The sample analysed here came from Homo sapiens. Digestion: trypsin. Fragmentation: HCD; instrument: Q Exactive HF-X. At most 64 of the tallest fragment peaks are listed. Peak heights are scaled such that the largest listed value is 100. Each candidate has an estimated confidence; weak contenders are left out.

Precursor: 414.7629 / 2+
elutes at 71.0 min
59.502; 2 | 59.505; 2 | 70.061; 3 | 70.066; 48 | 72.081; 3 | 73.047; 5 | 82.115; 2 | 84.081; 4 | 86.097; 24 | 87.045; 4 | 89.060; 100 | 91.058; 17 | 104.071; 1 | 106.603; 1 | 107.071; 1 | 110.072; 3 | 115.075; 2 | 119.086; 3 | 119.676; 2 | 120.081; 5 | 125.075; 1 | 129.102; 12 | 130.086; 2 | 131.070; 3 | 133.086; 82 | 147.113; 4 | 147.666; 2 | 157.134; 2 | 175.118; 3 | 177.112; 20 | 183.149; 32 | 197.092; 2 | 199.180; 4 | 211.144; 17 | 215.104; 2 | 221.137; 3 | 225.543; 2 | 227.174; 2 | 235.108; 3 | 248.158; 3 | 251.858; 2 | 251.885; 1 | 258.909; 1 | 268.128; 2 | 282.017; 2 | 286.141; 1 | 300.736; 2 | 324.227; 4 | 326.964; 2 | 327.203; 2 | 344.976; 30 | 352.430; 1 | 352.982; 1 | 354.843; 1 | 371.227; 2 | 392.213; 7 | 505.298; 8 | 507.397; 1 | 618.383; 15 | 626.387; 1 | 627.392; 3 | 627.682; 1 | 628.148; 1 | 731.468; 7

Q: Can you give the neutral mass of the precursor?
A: 827.511 Da, from (m/z − 1.00728) × 2.

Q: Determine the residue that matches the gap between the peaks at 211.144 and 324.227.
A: The residue mass of leucine or isoleucine (L/I) is 113.084, which matches the gap of 113.083.

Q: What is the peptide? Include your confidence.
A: PLLIGSTK (near certain, 99%)

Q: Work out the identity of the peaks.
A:
70.066	immonium P
183.149	a(2)
86.097	immonium L/I
211.144	b(2)
618.383	y(6)
129.102	y(1)-H2O
505.298	y(5)
392.213	y(4)
731.468	y(7)
84.081	immonium K-NH3
324.227	b(3)
147.113	y(1)
248.158	y(2)
371.227	int(LIGS)
130.086	y(1)-NH3

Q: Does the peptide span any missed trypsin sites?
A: None were missed.

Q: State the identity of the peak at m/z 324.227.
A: At m/z 324.227: b(3), corresponding to the first 3 residues (PLL), charge 1+.